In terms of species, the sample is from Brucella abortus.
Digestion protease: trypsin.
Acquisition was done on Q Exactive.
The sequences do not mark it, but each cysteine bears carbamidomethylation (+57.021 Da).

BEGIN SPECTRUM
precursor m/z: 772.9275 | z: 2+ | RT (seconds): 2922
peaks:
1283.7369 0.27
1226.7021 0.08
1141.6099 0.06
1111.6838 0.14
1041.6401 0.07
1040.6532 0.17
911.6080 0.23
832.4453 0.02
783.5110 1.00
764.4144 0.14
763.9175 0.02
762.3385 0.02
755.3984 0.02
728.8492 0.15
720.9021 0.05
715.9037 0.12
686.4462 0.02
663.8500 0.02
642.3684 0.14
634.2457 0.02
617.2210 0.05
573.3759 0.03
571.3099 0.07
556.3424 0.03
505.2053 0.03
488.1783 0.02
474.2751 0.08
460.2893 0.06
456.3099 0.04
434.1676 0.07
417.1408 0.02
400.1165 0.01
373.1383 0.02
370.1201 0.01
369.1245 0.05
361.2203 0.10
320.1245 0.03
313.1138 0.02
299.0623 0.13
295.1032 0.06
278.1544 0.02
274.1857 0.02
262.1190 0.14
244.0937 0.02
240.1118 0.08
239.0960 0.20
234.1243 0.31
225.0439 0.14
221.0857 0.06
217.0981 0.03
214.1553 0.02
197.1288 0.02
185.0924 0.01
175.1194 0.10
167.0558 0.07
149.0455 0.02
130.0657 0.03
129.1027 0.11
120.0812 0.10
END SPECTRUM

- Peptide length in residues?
  14 residues in total.

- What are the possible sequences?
  #1 NFGDAEKPLLVSVR (0.99)

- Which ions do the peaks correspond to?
  783.5110: y7+
234.1243: a2+
1283.7369: y12+
911.6080: y8+
1040.6532: y9+
764.4144: parent-NH3++
642.3684: y12++
1111.6838: y10+
262.1190: b2+
715.9037: y13++
175.1194: y1+
120.0812: imm F
361.2203: y3+
1226.7021: y11+
434.1676: b4+
460.2893: y4+
617.2210: b6-NH3+
456.3099: y8++
505.2053: b5+
556.3424: y10++
320.1245: int FGD
573.3759: y5+
634.2457: b6+
417.1408: b4-NH3+
244.0937: int GDA
763.9175: parent-H2O++
373.1383: int GDAE
488.1783: b5-NH3+
762.3385: b7+
686.4462: y6+
274.1857: y2+

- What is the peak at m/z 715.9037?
  The signal at m/z 715.9037 corresponds to y13++, namely the last 13 residues (FGDAEKPLLVSVR), charge 2+.